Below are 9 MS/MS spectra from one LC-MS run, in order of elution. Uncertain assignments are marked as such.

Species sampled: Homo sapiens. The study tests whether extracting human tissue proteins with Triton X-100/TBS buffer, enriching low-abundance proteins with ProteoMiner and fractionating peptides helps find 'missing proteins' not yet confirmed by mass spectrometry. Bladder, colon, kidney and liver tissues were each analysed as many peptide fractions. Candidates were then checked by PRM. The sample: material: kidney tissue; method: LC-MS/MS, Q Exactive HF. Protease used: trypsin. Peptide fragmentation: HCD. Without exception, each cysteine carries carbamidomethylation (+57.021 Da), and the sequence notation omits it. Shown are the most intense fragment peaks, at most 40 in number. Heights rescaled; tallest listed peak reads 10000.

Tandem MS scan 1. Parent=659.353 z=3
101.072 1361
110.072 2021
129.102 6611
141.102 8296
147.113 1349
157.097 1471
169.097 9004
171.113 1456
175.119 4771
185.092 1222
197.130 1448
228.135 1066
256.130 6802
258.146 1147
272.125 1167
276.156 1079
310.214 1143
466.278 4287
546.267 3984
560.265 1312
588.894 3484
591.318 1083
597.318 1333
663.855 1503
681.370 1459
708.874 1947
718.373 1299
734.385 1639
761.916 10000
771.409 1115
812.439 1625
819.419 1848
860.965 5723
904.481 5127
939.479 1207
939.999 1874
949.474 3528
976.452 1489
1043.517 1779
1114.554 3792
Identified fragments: 147.113 is y1 +K, 276.156 is y2 +E, 718.373 is y6, 819.419 is y7 +T, 1043.517 is y9 +SH, 1114.554 is y10 +A, 663.855 is y12^2 +IV, 761.916 is y14^2 +PV, 812.439 is y15^2 +T, 860.965 is y16^2 +P, 904.481 is y17^2 +S, 939.999 is y18^2 +A, 169.097 is b2 +PA, 256.130 is b3 +S, 129.102 is y1-H2O, 258.146 is y2-H2O, 141.102 is a2, 228.135 is a3, 157.097 is internal-SP-CO, 171.113 is internal-VA, 185.092 is internal-SP, 197.130 is internal-PV, 310.214 is internal-PVI, 110.072 is imm(H)
Best candidate: PASPTPVIVASHTANKEEK, 99%
Elemental formula: C86H142N24O29; Cleavages seen: 12 of 18

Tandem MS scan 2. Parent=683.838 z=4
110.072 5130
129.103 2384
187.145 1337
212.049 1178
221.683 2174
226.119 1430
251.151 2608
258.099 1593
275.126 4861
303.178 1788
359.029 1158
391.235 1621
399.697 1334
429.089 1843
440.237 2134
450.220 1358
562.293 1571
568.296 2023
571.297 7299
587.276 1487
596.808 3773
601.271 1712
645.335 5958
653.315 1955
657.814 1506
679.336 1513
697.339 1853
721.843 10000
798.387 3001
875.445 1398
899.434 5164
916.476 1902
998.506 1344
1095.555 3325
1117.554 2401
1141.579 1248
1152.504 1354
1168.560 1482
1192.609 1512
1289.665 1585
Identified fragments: 303.178 is y3 +GAR, 440.237 is y4 +H, 568.296 is y5 +Q, 697.339 is y6 +E, 798.387 is y7 +T, 399.697 is y7^2, 899.434 is y8 +T, 450.220 is y8^2, 998.506 is y9 +V, 1095.555 is y10 +P, 1192.609 is y11 +P, 596.808 is y11^2, 1289.665 is y12 +P, 645.335 is y12^2, 275.126 is b2 +HH, 601.271 is b12^2, 657.814 is b13^2 +L, 721.843 is b14^2 +Q, 679.336 is prec-NH3^4, 226.119 is internal-QP, 251.151 is internal-HL, 391.235 is internal-PPPV, 110.072 is imm(H)
Best candidate: HHSDGSVSLSGHLQPPPVTTEQHGAR as its M+1 isotope, 90%
Elemental formula: C115H179N39O39; Cleavages seen: 13 of 25

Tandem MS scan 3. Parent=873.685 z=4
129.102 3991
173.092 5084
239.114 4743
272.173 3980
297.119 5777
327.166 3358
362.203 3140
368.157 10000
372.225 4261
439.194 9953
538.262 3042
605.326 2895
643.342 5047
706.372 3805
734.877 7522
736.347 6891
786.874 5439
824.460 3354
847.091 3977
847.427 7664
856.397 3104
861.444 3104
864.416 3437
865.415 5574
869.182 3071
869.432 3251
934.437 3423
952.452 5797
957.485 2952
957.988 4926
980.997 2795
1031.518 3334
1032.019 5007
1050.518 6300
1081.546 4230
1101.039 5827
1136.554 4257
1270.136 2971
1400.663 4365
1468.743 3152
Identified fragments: 272.173 is y2 +PR, 643.342 is y5 +PHH, 861.444 is y7 +AF, 1468.743 is y13, 734.877 is y13^2, 957.485 is y17^2, 1050.518 is y19^2 +GE, 1101.039 is y20^2 +T, 1136.554 is y21^2 +A, 1270.136 is y24^2 +PGL, 847.091 is y24^3, 239.114 is b2 +TH, 865.415 is b9, 952.452 is b10 +S, 934.437 is b10-H2O, 869.182 is prec-NH3^4, 847.427 is y24^3 iso1, 869.432 is prec-NH3^4 iso1, 957.988 is y17^2 iso1
Best candidate: THTSGPGVQSPGLATGESTEKPPQGEVAFPHHPR as its M+1 isotope, 90%
Elemental formula: C151H232N46O50; Cleavages seen: 11 of 33

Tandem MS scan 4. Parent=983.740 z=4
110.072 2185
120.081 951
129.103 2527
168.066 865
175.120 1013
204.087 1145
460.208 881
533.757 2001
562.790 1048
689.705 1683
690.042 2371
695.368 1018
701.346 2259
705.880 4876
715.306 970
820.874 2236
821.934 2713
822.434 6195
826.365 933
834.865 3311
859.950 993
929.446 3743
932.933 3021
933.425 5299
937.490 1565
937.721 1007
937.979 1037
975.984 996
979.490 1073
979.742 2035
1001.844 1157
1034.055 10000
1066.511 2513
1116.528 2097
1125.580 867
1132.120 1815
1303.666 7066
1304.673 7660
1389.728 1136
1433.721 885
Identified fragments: 175.120 is y1 +R, 929.446 is y9, 1066.511 is y10 +H, 533.757 is y10^2, 1389.728 is y13 +PLL, 695.368 is y13^2, 1034.055 is y20^2, 689.705 is y20^3, 1132.120 is y22^2 +PV, 460.208 is b4, 834.865 is b16^2, 932.933 is b18^2 +PV, 826.365 is b7-H2O, 110.072 is imm(H), 690.042 is y20^3 iso1
Best candidate: GQHHQQQQAAGGSESHPVPPTAPLTPLLHGEGASQQPR as its M+1 isotope, 60%

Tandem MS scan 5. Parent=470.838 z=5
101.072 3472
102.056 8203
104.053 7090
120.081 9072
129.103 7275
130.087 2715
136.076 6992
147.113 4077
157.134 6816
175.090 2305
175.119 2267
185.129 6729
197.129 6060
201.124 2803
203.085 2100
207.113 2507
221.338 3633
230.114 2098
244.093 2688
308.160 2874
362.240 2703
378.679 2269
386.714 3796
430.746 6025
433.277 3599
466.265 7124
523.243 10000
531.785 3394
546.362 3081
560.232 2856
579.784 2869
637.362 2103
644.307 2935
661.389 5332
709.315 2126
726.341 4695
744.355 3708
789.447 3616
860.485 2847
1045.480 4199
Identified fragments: 147.113 is y1 +K, 362.240 is y3 +SK, 433.277 is y4 +A, 546.362 is y5 +L, 661.389 is y6 +D, 789.447 is y7 +Q, 860.485 is y8 +A, 430.746 is y8^2, 466.265 is y9^2 +A, 531.785 is y10^2 +M, 1045.480 is b8, 523.243 is b8^2, 579.784 is b9^2 +L, 644.307 is b10^2 +E, 129.103 is y1-H2O, 130.087 is y1-NH3, 386.714 is y7-NH3^2, 157.134 is internal-LA-CO, 175.090 is internal-MA-CO, 185.129 is internal-LA, 203.085 is internal-MA, 244.093 is internal-QD, 101.072 is imm(Q), 102.056 is imm(E), 104.053 is imm(M), 136.076 is imm(Y)
Best candidate: KHELMQYDLEMAAQDLASKK as its M+1 isotope, 90%
Elemental formula: C101H165N27O33S2; Cleavages seen: 11 of 19

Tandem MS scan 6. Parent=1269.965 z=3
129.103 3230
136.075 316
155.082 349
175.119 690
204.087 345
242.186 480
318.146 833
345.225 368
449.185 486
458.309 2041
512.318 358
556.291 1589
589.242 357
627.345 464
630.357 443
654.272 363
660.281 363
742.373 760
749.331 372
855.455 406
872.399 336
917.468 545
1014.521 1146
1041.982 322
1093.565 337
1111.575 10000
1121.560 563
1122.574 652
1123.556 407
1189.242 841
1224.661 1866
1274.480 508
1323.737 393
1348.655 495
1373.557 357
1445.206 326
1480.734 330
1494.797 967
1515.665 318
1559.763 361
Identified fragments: 175.119 is y1 +R, 345.225 is y3 +GI, 458.309 is y4 +I, 630.357 is y6 +GD, 917.468 is y9 +GTE, 1014.521 is y10 +P, 1111.575 is y11 +P, 556.291 is y11^2, 1224.661 is y12 +L, 1323.737 is y13 +V, 1494.797 is y15 +GN, 1189.242 is y34^3, 242.186 is b2 +IK, 1515.665 is b14, 1348.655 is b25^2, 742.373 is y7-NH3, 1093.565 is y11-H2O, 749.331 is b14-H2O^2, 155.082 is internal-PG, 318.146 is internal-PGY, 449.185 is internal-PGYM, 136.075 is imm(Y)
Best candidate: IKPGYMGTAASCYDVQVIDDKGNVLPPGTEGDIGIR as its M+1 isotope, 85%
Elemental formula: C165H264N44O55S2; Cleavages seen: 12 of 35

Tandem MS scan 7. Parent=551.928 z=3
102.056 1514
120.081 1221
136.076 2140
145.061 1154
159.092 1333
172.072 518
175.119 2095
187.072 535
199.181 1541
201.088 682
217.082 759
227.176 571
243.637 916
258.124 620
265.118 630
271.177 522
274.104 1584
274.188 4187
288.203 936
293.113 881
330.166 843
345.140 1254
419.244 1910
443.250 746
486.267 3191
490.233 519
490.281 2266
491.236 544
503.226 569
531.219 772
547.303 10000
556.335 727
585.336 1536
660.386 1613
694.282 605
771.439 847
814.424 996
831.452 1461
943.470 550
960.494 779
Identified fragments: 175.119 is y1 +R, 288.203 is y2 +L, 419.244 is y3 +M, 490.281 is y4 +A, 547.303 is y5 +G, 660.386 is y6 +L, 831.452 is y8 +GN, 960.494 is y9 +E, 145.061 is b2 +SG, 274.104 is b3 +E, 345.140 is b4 +A, 531.219 is b5 +W, 694.282 is b6 +Y, 271.177 is y2-NH3, 814.424 is y8-NH3, 943.470 is y9-NH3, 503.226 is a5, 172.072 is internal-GN, 187.072 is internal-GE, 201.088 is internal-EA, 258.124 is internal-AW, 265.118 is internal-YE-CO, 293.113 is internal-YE, 102.056 is imm(E), 136.076 is imm(Y), 159.092 is imm(W)
Best candidate: SGEAWYEGNLGAMLR, 99%
Elemental formula: C72H108N20O23S; Cleavages seen: 12 of 14

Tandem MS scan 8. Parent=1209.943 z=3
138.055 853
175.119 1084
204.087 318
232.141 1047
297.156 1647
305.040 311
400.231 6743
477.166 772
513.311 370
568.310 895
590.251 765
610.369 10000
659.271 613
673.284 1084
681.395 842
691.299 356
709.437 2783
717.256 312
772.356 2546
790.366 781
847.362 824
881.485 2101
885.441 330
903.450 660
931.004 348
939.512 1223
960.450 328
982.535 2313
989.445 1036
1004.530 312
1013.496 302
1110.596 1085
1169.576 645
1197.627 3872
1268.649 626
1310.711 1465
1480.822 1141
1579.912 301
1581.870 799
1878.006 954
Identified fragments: 175.119 is y1 +R, 232.141 is y2 +G, 400.231 is y4 +PA, 513.311 is y5 +L, 610.369 is y6 +P, 709.437 is y7 +V, 881.485 is y9 +GD, 982.535 is y10 +T, 1110.596 is y11 +Q, 1197.627 is y12 +S, 1310.711 is y13 +L, 1480.822 is y15 +GL, 1581.870 is y16 +T, 1878.006 is y19 +PAQ, 939.512 is y19^2, 477.166 is b4, 590.251 is b5 +L, 691.299 is b6 +T, 790.366 is b7 +V, 903.450 is b8 +I, 931.004 is y19-NH3^2, 673.284 is b6-H2O, 772.356 is b7-H2O, 885.441 is b8-H2O, 1013.496 is b9-H2O, 297.156 is internal-PAQ, 568.310 is internal-PAQTGL
Best candidate: SMEELTVIQCTSQELPAQTGLLSQTGDVPLPAGR as its M+1 isotope, 90%
Elemental formula: C153H256N42O55S2; Cleavages seen: 19 of 33

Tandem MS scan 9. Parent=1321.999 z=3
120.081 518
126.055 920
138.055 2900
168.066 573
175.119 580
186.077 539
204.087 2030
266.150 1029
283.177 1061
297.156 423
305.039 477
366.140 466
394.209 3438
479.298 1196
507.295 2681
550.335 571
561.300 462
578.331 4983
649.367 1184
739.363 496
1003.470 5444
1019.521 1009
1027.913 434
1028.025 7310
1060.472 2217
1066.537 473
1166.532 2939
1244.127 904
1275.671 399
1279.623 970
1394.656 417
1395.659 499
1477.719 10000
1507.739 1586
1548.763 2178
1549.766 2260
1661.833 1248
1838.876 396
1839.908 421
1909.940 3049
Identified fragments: 175.119 is y1 +R, 561.300 is y5, 1003.470 is y9, 1477.719 is y13, 739.363 is y13^2, 1548.763 is y14 +A, 1661.833 is y15 +L, 1028.025 is y19^2, 1166.532 is b11, 1279.623 is b12 +L, 1394.656 is b13 +D, 1507.739 is b14 +L, 1838.876 is b17 +PSF, 1909.940 is b18 +A, 1244.127 is b24^2, 1019.521 is y19-NH3^2, 266.150 is internal-APP, 297.156 is internal-PAQ, 394.209 is internal-PPAQ, 507.295 is internal-PPAQL, 578.331 is internal-PPAQLA, 120.081 is imm(F), 1395.659 is b13 iso1, 1549.766 is y14 iso1
Best candidate: AAVDDYPLPSHLDLPSFAPPAQLAPTIYPSEEGVTER, 90%
Elemental formula: C180H271N43O58; Cleavages seen: 12 of 36